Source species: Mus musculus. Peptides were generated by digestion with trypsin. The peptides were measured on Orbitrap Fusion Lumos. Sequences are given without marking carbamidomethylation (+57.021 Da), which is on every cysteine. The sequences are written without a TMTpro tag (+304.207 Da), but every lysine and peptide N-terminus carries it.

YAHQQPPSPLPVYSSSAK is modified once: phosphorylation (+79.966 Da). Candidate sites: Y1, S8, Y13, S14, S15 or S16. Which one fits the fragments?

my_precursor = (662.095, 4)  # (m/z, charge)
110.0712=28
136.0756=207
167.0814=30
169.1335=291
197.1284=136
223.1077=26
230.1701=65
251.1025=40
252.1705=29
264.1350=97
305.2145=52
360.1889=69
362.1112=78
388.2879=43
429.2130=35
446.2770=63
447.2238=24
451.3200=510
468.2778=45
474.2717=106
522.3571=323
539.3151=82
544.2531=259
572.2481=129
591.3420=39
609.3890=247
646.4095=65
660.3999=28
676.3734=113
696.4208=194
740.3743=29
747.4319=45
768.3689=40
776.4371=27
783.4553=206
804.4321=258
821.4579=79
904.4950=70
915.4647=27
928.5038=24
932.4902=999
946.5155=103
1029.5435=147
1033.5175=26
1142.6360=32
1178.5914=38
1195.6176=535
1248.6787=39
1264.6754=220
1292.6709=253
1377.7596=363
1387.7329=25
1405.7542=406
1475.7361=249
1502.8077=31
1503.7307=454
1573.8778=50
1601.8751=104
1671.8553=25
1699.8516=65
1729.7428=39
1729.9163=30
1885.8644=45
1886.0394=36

Agreement with y6 at 946.5155, b10 at 1503.7307 and b12 at 1699.8516 is found for S8 but not for Y13. The assignment to S8 agrees with y5 at 783.4553, y6 at 946.5155 and b10 at 1503.7307, while the assignment to S14 does not. Looking at b4 at 804.4321, b5 at 932.4902 and b6 at 1029.5435, the match is with S8, not with Y1. Site: S8. Peptide: YAHQQPPS[Phospho]PLPVYSSSAK.

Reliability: very high, 99%
Ion assignments: 451.3200 = y1; 522.3571 = y2; 609.3890 = y3; 696.4208 = y4; 783.4553 = y5; 946.5155 = y6; 1142.6360 = y8; 468.2778 = b1; 539.3151 = b2; 676.3734 = b3; 804.4321 = b4; 932.4902 = b5; 1029.5435 = b6; 1503.7307 = b10; 1699.8516 = b12; 928.5038 = y6-H2O; 915.4647 = b5-NH3; 1195.6176 = b8-H3PO4; 1292.6709 = b9-H3PO4; 1405.7542 = b10-H3PO4; 1502.8077 = b11-H3PO4; 1601.8751 = b12-H3PO4; 776.4371 = a4; 904.4950 = a5; 1475.7361 = a10; 1671.8553 = a12; 169.1335 = internal-PV-CO; 197.1284 = internal-PV; 223.1077 = internal-YS-CO; 251.1025 = internal-YS; 360.1889 = internal-PVY; 362.1112 = internal-PPS[Phospho]; 447.2238 = internal-PVYS; 572.2481 = internal-PPS[Phospho]PL; 110.0712 = imm. H; 136.0756 = imm. Y; 305.2145 = intact tag